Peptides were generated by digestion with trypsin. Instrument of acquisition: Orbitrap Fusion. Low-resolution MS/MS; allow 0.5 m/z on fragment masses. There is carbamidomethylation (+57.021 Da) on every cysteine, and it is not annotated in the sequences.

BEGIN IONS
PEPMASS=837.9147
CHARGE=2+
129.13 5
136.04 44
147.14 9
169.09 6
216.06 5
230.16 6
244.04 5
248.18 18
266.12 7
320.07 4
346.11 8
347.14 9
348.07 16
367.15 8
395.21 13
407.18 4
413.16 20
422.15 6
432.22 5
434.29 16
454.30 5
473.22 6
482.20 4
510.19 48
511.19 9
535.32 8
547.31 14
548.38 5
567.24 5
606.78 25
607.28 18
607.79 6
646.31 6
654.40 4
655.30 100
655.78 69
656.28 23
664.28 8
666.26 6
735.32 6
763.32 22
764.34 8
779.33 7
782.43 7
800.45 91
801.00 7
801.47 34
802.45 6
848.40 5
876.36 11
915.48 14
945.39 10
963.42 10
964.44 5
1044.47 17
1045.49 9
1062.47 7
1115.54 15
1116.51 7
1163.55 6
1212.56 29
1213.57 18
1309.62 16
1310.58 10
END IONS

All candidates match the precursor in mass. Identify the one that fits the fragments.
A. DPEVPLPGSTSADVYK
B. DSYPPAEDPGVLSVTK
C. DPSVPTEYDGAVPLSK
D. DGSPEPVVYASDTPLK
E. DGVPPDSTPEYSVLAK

DSYPPAEDPGVLSVTK, choice B.

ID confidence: confident, 99%
Peaks accounted for:
ion	m/z
y1-H2O	129.13
immonium Y	136.04
y1	147.14
y2-H2O	230.16
y2	248.18
y3	347.14
b3-H2O	348.07
y4	434.29
y5	547.31
y5 iso1	548.38
y12++	606.78
y6	646.31
y13++	655.30
y8-H2O	782.43
y8	800.45
y9	915.48
y10	1044.47
y10 iso1	1045.49
y11	1115.54
y11 iso1	1116.51
y12	1212.56
y12 iso1	1213.57
y13	1309.62